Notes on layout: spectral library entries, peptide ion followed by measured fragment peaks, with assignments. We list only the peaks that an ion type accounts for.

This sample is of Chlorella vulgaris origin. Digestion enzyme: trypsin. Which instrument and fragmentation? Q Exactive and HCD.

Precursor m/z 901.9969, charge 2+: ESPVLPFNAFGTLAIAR
102.055 3 a1
120.081 17 immonium F
157.097 3 internal SP-28
169.133 33 internal PV-28
175.119 8 y1
183.149 3 internal LP-28
185.092 4 internal SP
197.128 32 internal PV
199.071 4 b2-18
211.145 3 internal LP
217.082 4 b2
217.133 7 internal PF-28
245.128 4 internal PF
246.156 4 y2
266.149 3 internal SPV-18
284.160 6 internal SPV
296.124 22 b3-18
310.212 12 internal PVL
314.134 7 b3
359.171 4 internal PFN
385.208 11 a4
395.193 13 b4-18
413.203 19 b4
430.209 5 internal PFNA
498.292 4 a5
508.275 4 b5-18
526.286 7 b5
639.350 6 y12^2
639.852 6 y12^2 13C
701.435 6 y7
848.506 7 y8
919.545 6 y9
1033.581 8 y10
1180.655 7 y11
1260.665 4 y12-17
1277.700 100 y12
1390.782 10 y13
Probability correct: 0.99

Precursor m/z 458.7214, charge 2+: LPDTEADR
102.055 35 immonium E
112.087 16 immonium R-17
158.092 20 y1-17
175.119 100 y1
183.149 13 a2
290.145 22 y2
361.183 14 y3
393.174 15 y7-18^2
402.179 55 y7^2
490.219 13 y4
591.273 53 y5
706.299 59 y6
803.350 34 y7
Probability correct: 0.99

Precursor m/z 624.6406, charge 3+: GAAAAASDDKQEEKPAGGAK
101.071 45 a2
102.055 8 immonium E
129.066 49 b2
129.102 95 y1-18
130.086 24 y1-17
147.113 42 y1
200.103 100 b3
200.140 7 y2-18
214.118 7 internal AAA
218.149 7 y2
226.119 23 internal PAG
243.145 14 a4
271.140 33 b4
314.183 10 y4-18
332.194 13 y4
500.283 51 y6
628.377 10 y7
730.350 29 y14^2
730.857 30 y14^2 13C
765.870 37 y15^2
766.374 42 y15^2 13C
801.394 56 y16^2
836.905 28 y17^2
837.406 33 y17^2 13C
872.419 15 y18^2
Probability correct: 0.99

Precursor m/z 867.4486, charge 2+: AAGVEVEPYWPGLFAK
102.055 5 immonium E
115.087 9 a2
120.081 8 immonium F
129.102 41 y1-18
136.076 12 immonium Y
143.081 18 b2
147.113 6 y1
155.081 9 internal PG
157.097 13 internal GV
159.092 7 immonium W
200.103 37 b3
200.139 5 y2-18
201.124 9 y2-17
211.108 5 internal VE-18
218.150 5 y2
228.134 8 internal AGV
229.118 14 internal VE
233.128 6 internal PY-28
261.123 9 internal PY
268.165 12 internal PGL
271.176 38 a4
286.140 14 internal GVE
299.171 15 b4
357.176 11 internal AGVE
365.219 13 y3
385.209 4 internal GVEV
400.219 10 a5
410.202 9 b5-18
415.235 7 internal PGLF
428.212 21 b5
447.202 8 internal PYW
486.274 10 internal PGLFA
499.287 7 a6
527.283 7 b6
535.326 4 y5
632.377 100 y6
714.360 5 internal PYWPGL
818.456 20 y7
1078.572 53 y9
1189.601 7 y10-18
1207.615 16 y10
1306.680 10 y11
1435.731 8 y12
1436.733 8 y12 13C
Probability correct: 0.99

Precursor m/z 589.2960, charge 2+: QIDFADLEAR
101.071 12 a1
102.055 17 immonium E
120.081 100 immonium F
158.092 8 y1-17
175.119 37 y1
214.155 43 a2
224.139 11 b2-18
225.123 13 b2-17
235.108 22 internal DF-28
242.150 7 b2
246.156 41 y2
263.102 10 internal DF
334.140 8 internal DFA
339.166 16 b3-18
340.150 18 b3-17
375.199 10 y3
449.164 5 internal DFAD
487.224 6 b4-17
488.283 41 y4
603.309 42 y5
674.348 55 y6
821.417 32 y7
936.441 65 y8
1049.527 6 y9
Probability correct: 0.99